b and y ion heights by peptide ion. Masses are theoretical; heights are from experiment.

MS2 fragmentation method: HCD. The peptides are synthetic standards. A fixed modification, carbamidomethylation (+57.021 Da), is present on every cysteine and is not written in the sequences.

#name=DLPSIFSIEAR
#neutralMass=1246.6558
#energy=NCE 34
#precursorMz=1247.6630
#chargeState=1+
mz:175.119 ab:249 (y1)
mz:246.156 ab:396 (y2)
mz:326.171 ab:24 (b3)
mz:375.199 ab:34 (y3)
mz:413.203 ab:65 (b4)
mz:488.283 ab:36 (y4)
mz:526.287 ab:35 (b5)
mz:575.315 ab:51 (y5)
mz:673.356 ab:48 (b6)
mz:722.383 ab:48 (y6)
mz:760.388 ab:47 (b7)
mz:835.467 ab:23 (y7)
mz:873.472 ab:11 (b8)
mz:922.499 ab:20 (y8)
mz:1002.514 ab:55 (b9)
mz:1019.552 ab:111 (y9)
mz:1073.551 ab:7 (b10)
mz:1132.636 ab:999 (y10)
//

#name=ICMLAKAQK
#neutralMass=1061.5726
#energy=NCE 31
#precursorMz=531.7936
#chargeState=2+
mz:147.113 ab:250 (y1)
mz:274.122 ab:642 (b2)
mz:275.171 ab:55 (y2)
mz:346.208 ab:162 (y3)
mz:405.162 ab:249 (b3)
mz:474.303 ab:85 (y4)
mz:475.252 ab:771 (y8++)
mz:518.247 ab:20 (b4)
mz:545.341 ab:361 (y5)
mz:658.425 ab:496 (y6)
mz:788.416 ab:52 (b7)
mz:789.465 ab:999 (y7)
mz:916.474 ab:65 (b8)
mz:949.496 ab:406 (y8)
//

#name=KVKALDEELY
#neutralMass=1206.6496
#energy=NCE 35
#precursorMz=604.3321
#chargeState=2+
mz:182.081 ab:999 (y1)
mz:228.171 ab:108 (b2)
mz:270.697 ab:2 (b5++)
mz:295.165 ab:398 (y2)
mz:328.211 ab:54 (b6++)
mz:356.266 ab:87 (b3)
mz:392.732 ab:70 (b7++)
mz:427.303 ab:51 (b4)
mz:457.253 ab:240 (b8++)
mz:513.795 ab:73 (b9++)
mz:540.387 ab:98 (b5)
mz:655.414 ab:97 (b6)
mz:784.456 ab:101 (b7)
mz:913.499 ab:439 (b8)
mz:980.494 ab:18 (y8)
mz:1026.583 ab:114 (b9)
mz:1079.562 ab:9 (y9)
//

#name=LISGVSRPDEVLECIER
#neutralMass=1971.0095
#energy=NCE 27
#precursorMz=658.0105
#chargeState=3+
mz:175.119 ab:10 (y1)
mz:227.175 ab:72 (b2)
mz:314.207 ab:6 (b3)
mz:357.219 ab:3 (b7++)
mz:410.205 ab:2 (y6++)
mz:577.276 ab:11 (y4)
mz:630.300 ab:6 (y10++)
mz:706.319 ab:19 (y5)
mz:708.351 ab:7 (y11++)
mz:751.867 ab:50 (y12++)
mz:801.401 ab:16 (y13++)
mz:819.403 ab:15 (y6)
mz:829.912 ab:74 (y14++)
mz:873.428 ab:999 (y15++)
mz:929.970 ab:49 (y16++)
mz:1047.514 ab:14 (y8)
mz:1054.553 ab:7 (b10)
mz:1153.621 ab:8 (b11)
mz:1259.594 ab:8 (y10)
//

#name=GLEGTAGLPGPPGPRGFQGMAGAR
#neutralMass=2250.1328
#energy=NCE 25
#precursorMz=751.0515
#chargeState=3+
mz:171.113 ab:61 (b2)
mz:175.119 ab:45 (y1)
mz:300.155 ab:36 (b3)
mz:357.177 ab:24 (b4)
mz:458.225 ab:22 (b5)
mz:529.262 ab:29 (b6)
mz:586.283 ab:22 (b7)
mz:651.330 ab:45 (y13++)
mz:679.365 ab:18 (b15++)
mz:699.367 ab:69 (b8)
mz:699.857 ab:42 (y14++)
mz:728.367 ab:62 (y15++)
mz:776.894 ab:999 (y16++)
mz:833.436 ab:97 (y17++)
mz:861.946 ab:367 (y18++)
mz:894.425 ab:30 (y9)
mz:897.465 ab:262 (y19++)
mz:947.989 ab:109 (y20++)
mz:950.494 ab:47 (b11)
mz:976.500 ab:129 (y21++)
mz:1003.499 ab:30 (b22++)
mz:1041.021 ab:29 (y22++)
//

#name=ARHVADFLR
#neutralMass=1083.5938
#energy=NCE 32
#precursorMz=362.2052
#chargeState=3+
mz:175.119 ab:461 (y1)
mz:183.106 ab:125 (b3++)
mz:228.146 ab:291 (b2)
mz:232.640 ab:89 (b4++)
mz:288.203 ab:180 (y2)
mz:325.672 ab:67 (b6++)
mz:365.204 ab:999 (b3)
mz:435.271 ab:433 (y3)
mz:464.273 ab:85 (b4)
mz:550.298 ab:396 (y4)
mz:621.336 ab:477 (y5)
//

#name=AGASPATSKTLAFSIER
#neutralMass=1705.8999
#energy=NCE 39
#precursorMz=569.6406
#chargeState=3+
mz:129.066 ab:600 (b2)
mz:175.119 ab:458 (y1)
mz:200.103 ab:365 (b3)
mz:287.135 ab:228 (b4)
mz:304.162 ab:111 (y2)
mz:326.177 ab:24 (y5++)
mz:384.188 ab:28 (b5)
mz:417.246 ab:154 (y3)
mz:418.237 ab:52 (y7++)
mz:455.225 ab:15 (b6)
mz:504.278 ab:544 (y4)
mz:532.809 ab:73 (y9++)
mz:576.325 ab:45 (y10++)
mz:626.848 ab:102 (y11++)
mz:651.346 ab:729 (y5)
mz:662.367 ab:139 (y12++)
mz:702.380 ab:50 (b15++)
mz:710.893 ab:186 (y13++)
mz:722.383 ab:848 (y6)
mz:754.409 ab:64 (y14++)
mz:818.439 ab:37 (y16++)
mz:835.467 ab:561 (y7)
mz:872.447 ab:23 (b10)
mz:936.515 ab:999 (y8)
mz:1064.610 ab:241 (y9)
mz:1151.642 ab:311 (y10)
mz:1252.690 ab:185 (y11)
mz:1323.727 ab:107 (y12)
mz:1420.779 ab:24 (y13)
//

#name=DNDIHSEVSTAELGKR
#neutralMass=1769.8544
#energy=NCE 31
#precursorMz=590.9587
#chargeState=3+
mz:175.119 ab:238 (y1)
mz:230.077 ab:218 (b2)
mz:237.163 ab:139 (y4++)
mz:301.685 ab:95 (y5++)
mz:303.214 ab:65 (y2)
mz:337.203 ab:196 (y6++)
mz:345.104 ab:501 (b3)
mz:360.235 ab:647 (y3)
mz:387.727 ab:232 (y7++)
mz:406.164 ab:78 (b7++)
mz:431.243 ab:232 (y8++)
mz:455.699 ab:76 (b8++)
mz:458.188 ab:26 (b4)
mz:473.319 ab:713 (y4)
mz:480.777 ab:89 (y9++)
mz:499.215 ab:19 (b9++)
mz:545.299 ab:68 (y10++)
mz:588.815 ab:292 (y11++)
mz:595.247 ab:184 (b5)
mz:602.362 ab:999 (y5)
mz:657.344 ab:796 (y12++)
mz:673.399 ab:801 (y6)
mz:682.279 ab:87 (b6)
mz:713.886 ab:158 (y13++)
mz:771.400 ab:164 (y14++)
mz:774.447 ab:394 (y7)
mz:811.322 ab:444 (b7)
mz:861.479 ab:496 (y8)
mz:910.390 ab:411 (b8)
mz:960.547 ab:96 (y9)
mz:997.422 ab:175 (b9)
mz:1089.590 ab:95 (y10)
mz:1098.470 ab:35 (b10)
mz:1176.622 ab:120 (y11)
mz:1298.550 ab:98 (b12)
//

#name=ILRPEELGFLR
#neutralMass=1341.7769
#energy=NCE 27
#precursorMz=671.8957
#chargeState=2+
mz:175.119 ab:508 (y1)
mz:227.175 ab:137 (b2)
mz:383.277 ab:405 (b3)
mz:605.377 ab:200 (y5)
mz:609.372 ab:196 (b5)
mz:734.420 ab:213 (y6)
mz:738.414 ab:219 (b6)
mz:908.520 ab:153 (b8)
mz:960.515 ab:999 (y8)
mz:1055.588 ab:270 (b9)
mz:1168.672 ab:377 (b10)
//

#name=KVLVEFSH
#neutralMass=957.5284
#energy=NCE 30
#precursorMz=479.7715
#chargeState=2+
mz:156.077 ab:999 (y1)
mz:228.171 ab:268 (b2)
mz:243.109 ab:514 (y2)
mz:309.648 ab:4 (y5++)
mz:341.255 ab:125 (b3)
mz:366.190 ab:14 (y6++)
mz:390.177 ab:315 (y3)
mz:402.237 ab:4 (b7++)
mz:415.724 ab:3 (y7++)
mz:440.323 ab:60 (b4)
mz:519.220 ab:329 (y4)
mz:569.366 ab:31 (b5)
mz:618.288 ab:366 (y5)
mz:716.434 ab:28 (b6)
mz:731.372 ab:967 (y6)
mz:803.466 ab:79 (b7)
mz:830.441 ab:354 (y7)
//

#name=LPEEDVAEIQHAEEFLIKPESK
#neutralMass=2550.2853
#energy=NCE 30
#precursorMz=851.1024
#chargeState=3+
mz:147.113 ab:103 (y1)
mz:211.144 ab:314 (b2)
mz:234.145 ab:270 (y2)
mz:340.187 ab:147 (b3)
mz:460.240 ab:999 (y4)
mz:469.229 ab:84 (b4)
mz:584.256 ab:145 (b5)
mz:588.335 ab:341 (y5)
mz:631.307 ab:194 (b11++)
mz:666.825 ab:96 (b12++)
mz:683.325 ab:79 (b6)
mz:701.419 ab:148 (y6)
mz:714.380 ab:251 (y12++)
mz:731.346 ab:193 (b13++)
mz:795.868 ab:108 (b14++)
mz:834.951 ab:89 (y14++)
mz:869.402 ab:211 (b15++)
mz:883.404 ab:214 (b8)
mz:899.473 ab:113 (y15++)
mz:925.944 ab:162 (b16++)
mz:934.991 ab:398 (y16++)
mz:961.572 ab:220 (y8)
mz:984.525 ab:225 (y17++)
mz:996.488 ab:105 (b9)
mz:1042.039 ab:290 (y18++)
mz:1090.614 ab:139 (y9)
mz:1106.560 ab:391 (y19++)
mz:1124.547 ab:91 (b10)
mz:1171.082 ab:337 (y20++)
mz:1219.608 ab:336 (y21++)
mz:1290.694 ab:188 (y11)
mz:1427.753 ab:73 (y12)
//

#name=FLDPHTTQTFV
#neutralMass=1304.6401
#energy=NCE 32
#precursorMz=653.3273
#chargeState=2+
mz:118.086 ab:811 (y1)
mz:261.160 ab:741 (b2)
mz:265.155 ab:999 (y2)
mz:930.468 ab:431 (y8)
mz:940.452 ab:500 (b8)
mz:1041.500 ab:712 (b9)
//

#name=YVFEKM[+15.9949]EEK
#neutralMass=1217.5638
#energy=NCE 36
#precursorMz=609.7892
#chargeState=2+
mz:147.113 ab:225 (y1)
mz:263.139 ab:649 (b2)
mz:276.155 ab:172 (y2)
mz:405.198 ab:202 (y3)
mz:410.207 ab:29 (b3)
mz:478.723 ab:465 (y7++)
mz:528.258 ab:200 (y8++)
mz:539.250 ab:28 (b4)
mz:552.233 ab:373 (y4)
mz:680.328 ab:420 (y5)
mz:809.371 ab:362 (y6)
mz:956.439 ab:999 (y7)
mz:1055.508 ab:101 (y8)
//

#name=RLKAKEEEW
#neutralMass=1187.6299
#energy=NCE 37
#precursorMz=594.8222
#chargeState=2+
mz:205.097 ab:509 (y1)
mz:270.192 ab:67 (b2)
mz:299.213 ab:229 (b5++)
mz:334.140 ab:51 (y2)
mz:363.735 ab:179 (b6++)
mz:398.287 ab:169 (b3)
mz:428.256 ab:420 (b7++)
mz:469.325 ab:276 (b4)
mz:492.777 ab:999 (b8++)
mz:597.419 ab:470 (b5)
mz:726.462 ab:427 (b6)
mz:855.505 ab:401 (b7)
mz:919.452 ab:66 (y7)
mz:984.547 ab:428 (b8)
//